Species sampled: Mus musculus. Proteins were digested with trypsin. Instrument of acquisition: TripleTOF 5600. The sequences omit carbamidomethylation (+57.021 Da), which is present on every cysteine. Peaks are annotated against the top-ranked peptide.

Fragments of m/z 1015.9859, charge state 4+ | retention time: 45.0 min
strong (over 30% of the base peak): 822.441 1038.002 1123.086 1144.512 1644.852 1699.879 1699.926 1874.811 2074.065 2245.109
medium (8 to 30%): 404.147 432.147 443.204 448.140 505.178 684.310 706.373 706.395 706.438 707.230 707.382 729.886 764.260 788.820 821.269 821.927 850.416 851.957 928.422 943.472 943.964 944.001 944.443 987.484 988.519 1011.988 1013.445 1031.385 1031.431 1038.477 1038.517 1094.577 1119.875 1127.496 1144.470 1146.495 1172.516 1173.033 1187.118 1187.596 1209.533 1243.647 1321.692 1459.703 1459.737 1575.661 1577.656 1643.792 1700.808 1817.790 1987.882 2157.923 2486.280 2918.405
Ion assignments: nothing assigned
First choice: unidentified
Neutral mass: 4059.914 Da